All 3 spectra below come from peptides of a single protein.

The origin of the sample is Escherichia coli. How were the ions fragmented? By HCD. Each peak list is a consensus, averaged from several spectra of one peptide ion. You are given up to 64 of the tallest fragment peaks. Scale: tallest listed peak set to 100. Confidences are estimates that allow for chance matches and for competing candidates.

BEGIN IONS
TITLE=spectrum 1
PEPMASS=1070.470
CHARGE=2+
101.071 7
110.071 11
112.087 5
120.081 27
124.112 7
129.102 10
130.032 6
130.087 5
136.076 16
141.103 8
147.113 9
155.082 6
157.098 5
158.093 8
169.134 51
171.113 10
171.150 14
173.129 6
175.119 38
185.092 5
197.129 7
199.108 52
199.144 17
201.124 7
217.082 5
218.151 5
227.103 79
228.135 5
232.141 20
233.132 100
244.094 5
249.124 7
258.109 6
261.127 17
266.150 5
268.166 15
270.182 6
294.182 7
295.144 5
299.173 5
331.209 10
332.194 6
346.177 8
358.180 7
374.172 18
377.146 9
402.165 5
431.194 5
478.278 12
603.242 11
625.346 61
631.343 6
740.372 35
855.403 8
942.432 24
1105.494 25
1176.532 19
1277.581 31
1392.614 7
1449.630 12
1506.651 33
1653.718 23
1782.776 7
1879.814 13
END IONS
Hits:
1. M[Oxidation]LPEFGGDTAYSDDFFVGR	almost certain, 99%
Peak annotations: [(175.119, "y1"), (232.141, "y2"), (331.209, "y3"), (478.278, "y4"), (625.346, "y5"), (740.372, "y6"), (855.403, "y7"), (942.432, "y8"), (1105.494, "y9"), (1176.532, "y10"), (1277.581, "y11"), (1392.614, "y12"), (1449.630, "y13"), (1506.651, "y14"), (1653.718, "y15"), (1782.776, "y16"), (1879.814, "y17"), (261.127, "b2"), (358.180, "b3"), (158.093, "y1-17"), (197.129, "b2-64"), (294.182, "b3-64"), (233.132, "a2"), (129.102, "internal VG-28"), (157.098, "internal VG"), (199.108, "internal PE-28"), (217.082, "internal DT"), (227.103, "internal PE"), (295.144, "internal FF"), (374.172, "internal PEF"), (377.146, "internal FGGD"), (431.194, "internal PEFG"), (603.242, "internal PEFGGD"), (112.087, "R-17 immonium"), (120.081, "F immonium"), (136.076, "Y immonium")]

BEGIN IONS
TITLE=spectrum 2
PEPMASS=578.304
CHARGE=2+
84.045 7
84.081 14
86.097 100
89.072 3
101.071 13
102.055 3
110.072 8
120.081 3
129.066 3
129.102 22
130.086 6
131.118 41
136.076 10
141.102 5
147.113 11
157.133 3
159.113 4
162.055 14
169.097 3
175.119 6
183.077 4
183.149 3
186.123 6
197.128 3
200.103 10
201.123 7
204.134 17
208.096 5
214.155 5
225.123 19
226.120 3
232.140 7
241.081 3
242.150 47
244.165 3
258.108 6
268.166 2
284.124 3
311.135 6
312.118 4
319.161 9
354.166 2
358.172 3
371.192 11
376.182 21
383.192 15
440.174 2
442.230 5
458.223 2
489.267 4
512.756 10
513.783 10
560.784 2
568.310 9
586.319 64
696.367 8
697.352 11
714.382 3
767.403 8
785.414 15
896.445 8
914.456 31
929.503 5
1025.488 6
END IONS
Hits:
1. LQEAQPLGN[Deamidated]GK	almost certain, 99%
Peak annotations: [(147.113, "y1"), (204.134, "y2"), (319.161, "y3"), (376.182, "y4"), (489.267, "y5"), (586.319, "y6"), (714.382, "y7"), (785.414, "y8"), (914.456, "y9"), (242.150, "b2"), (371.192, "b3"), (442.230, "b4"), (129.102, "y1-18"), (130.086, "y1-17"), (186.123, "y2-18"), (358.172, "y4-18"), (697.352, "y7-17"), (896.445, "y9-18"), (1025.488, "y10-17"), (512.756, "y10-18^2"), (225.123, "b2-17"), (354.166, "b3-17"), (214.155, "a2"), (200.103, "internal AQ"), (226.120, "internal QP"), (258.108, "internal QE"), (268.166, "internal PLG"), (383.192, "internal PLGN[Deamidated]"), (84.045, "E-18 immonium"), (84.081, "K-17 immonium"), (86.097, "L/I immonium"), (101.071, "Q immonium"), (102.055, "E immonium")]

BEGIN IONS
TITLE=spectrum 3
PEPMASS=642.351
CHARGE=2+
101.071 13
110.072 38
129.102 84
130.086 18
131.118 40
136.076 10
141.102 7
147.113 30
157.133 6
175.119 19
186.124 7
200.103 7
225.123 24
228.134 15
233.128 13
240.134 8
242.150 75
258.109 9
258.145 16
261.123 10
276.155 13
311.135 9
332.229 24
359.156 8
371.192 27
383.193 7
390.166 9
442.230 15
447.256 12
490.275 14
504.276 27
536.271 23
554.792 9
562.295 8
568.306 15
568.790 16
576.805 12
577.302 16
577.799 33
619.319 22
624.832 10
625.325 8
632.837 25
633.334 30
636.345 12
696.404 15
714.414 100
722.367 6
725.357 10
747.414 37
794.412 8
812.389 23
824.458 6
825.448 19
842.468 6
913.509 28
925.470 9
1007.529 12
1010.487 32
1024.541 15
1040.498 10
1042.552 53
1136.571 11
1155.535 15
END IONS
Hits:
1. LQEAQPLGN[Deamidated]GKK	almost certain, 99%
Peak annotations: [(147.113, "y1"), (332.229, "y3"), (447.256, "y4"), (504.276, "y5"), (714.414, "y7"), (842.468, "y8"), (913.509, "y9"), (1042.552, "y10"), (242.150, "b2"), (371.192, "b3"), (442.230, "b4"), (129.102, "y1-18"), (130.086, "y1-17"), (825.448, "y8-17"), (1024.541, "y10-18"), (576.805, "y11-18^2"), (225.123, "b2-17"), (186.124, "internal GK"), (200.103, "internal AQ"), (258.109, "internal QE"), (383.193, "internal PLGN[Deamidated]"), (568.306, "internal PLGN[Deamidated]GK"), (101.071, "Q immonium"), (577.302, "y11-18^2 M+1")]

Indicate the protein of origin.
Outer membrane porin F (ompF, P02931).

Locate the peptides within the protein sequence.
MLPEFGGDTAYSDDFFVGR (136-154), LQEAQPLGNGK (221-231), LQEAQPLGNGKK (221-232).

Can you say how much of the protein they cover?
The covered part amounts to 31 of 362 residues (9%).